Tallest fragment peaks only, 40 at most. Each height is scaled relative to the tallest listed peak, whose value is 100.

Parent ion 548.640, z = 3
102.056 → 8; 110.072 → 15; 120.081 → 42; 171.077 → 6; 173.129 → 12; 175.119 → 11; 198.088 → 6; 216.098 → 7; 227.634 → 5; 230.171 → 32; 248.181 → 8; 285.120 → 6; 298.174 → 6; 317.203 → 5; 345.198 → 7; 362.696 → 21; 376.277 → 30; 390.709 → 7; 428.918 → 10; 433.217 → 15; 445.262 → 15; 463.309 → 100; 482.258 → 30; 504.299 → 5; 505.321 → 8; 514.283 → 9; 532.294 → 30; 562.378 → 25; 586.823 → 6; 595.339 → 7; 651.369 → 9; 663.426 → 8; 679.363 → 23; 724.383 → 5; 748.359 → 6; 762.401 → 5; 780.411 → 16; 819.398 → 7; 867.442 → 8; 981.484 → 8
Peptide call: (+229.16)-SQSFTSNTVSK(+229.16)
ID confidence: 0.99
Lower-ranked matches: none in contention
Modifications: a TMT 6/10/11-plex tag on the N-terminus and a TMT 6/10/11-plex tag on K11
Elemental formula: C65[13C]8H120N16[15N]2O24
Intensity explained: 65%
Cleavages seen: 10 of 10
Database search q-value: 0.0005
Protein: Caveolae associated protein 2b (CAVIN2, I3KMA2)
Location: 106-116
Neutral mass: 1642.898 Da
Ion assignments:
120.081	imm. F
198.088	int(QS-H2O)
216.098	int(QS)
230.171	whole tag
317.203	b_1
376.277	y_1
445.262	b_2
463.309	y_2
504.299	a_3
514.283	b_3-H2O
532.294	b_3
562.378	y_3
651.369	a_4
663.426	y_4
679.363	b_4
762.401	b_5-H2O
780.411	b_5
867.442	b_6
981.484	b_7

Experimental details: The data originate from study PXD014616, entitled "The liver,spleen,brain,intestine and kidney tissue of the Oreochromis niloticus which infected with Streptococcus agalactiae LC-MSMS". Species of origin: Oreochromis niloticus niloticus. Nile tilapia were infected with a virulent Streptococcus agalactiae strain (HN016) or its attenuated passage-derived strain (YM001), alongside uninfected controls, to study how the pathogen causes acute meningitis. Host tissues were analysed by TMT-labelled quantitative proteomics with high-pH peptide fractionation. Experimental condition: fraction: 5. Proteolytic enzyme: trypsin. Mass spectrometer: Q Exactive. Fragmentation method: HCD.